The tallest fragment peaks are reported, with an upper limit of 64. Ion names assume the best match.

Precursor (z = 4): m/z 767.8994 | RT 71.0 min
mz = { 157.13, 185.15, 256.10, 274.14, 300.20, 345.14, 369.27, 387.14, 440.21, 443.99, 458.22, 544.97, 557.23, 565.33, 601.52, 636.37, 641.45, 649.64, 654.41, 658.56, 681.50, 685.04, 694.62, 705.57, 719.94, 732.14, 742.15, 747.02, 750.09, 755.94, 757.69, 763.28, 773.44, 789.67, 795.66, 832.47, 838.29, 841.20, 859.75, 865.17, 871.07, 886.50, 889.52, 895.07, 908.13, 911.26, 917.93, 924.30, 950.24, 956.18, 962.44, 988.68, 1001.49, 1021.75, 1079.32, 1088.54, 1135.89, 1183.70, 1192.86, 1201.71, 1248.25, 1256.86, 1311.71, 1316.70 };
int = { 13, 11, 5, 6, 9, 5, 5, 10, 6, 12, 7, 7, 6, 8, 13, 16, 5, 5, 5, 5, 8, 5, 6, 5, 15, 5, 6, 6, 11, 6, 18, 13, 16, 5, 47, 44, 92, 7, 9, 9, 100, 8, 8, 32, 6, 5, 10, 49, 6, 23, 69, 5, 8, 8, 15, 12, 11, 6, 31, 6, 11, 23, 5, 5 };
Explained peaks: y4 565.33, y5 636.37, y6 773.44, y7 886.50, y7++ 443.99, y8 1001.49, y9 1088.54, y9++ 544.97, y10 1201.71, y10++ 601.52, y11 1316.70, y12++ 694.62, y16++ 908.13, y18++ 1021.75, y18+++ 681.50, y19++ 1079.32, y19+++ 719.94, y20++ 1135.89, y20+++ 757.69, y21++ 1192.86, y21+++ 795.66, y22++ 1256.86, y22+++ 838.29, y23+++ 871.07, y24+++ 895.07, y25+++ 924.30, y26+++ 962.44, b2 185.15, b3 300.20, b4 387.14, b5 458.22, b6 557.23, b4-H2O 369.27, b5-H2O 440.21, a2 or y1-H2O 157.13, b16-H2O++ or y22-H2O+++ 832.47
What it could be:
1. ALDSAVQNLDNIRGTLADLSDLHAYNLR (prob. 99%)
Elemental formula: C131H214N40O45; Error: -0.1 ppm; Intensity explained: 79%; Bonds covered: 19 of 27; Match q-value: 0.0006; Source protein: Hemoglobin subunit alpha-D-like (LOC140702511, A0ABM5EZL1); Protein's organism: Pogona vitticeps; Order not fixed by the main ion series: A1-L2, N11-I12, R13-L16, Y25-R28

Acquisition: In terms of species, the sample is from Pogona vitticeps. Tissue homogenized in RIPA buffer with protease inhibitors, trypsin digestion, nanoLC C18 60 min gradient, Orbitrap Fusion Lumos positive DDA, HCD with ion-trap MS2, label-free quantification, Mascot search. Proteolysis was carried out with trypsin. The mass spectrometer was Orbitrap Fusion Lumos. Expect fragment mass errors of up to 0.5 m/z.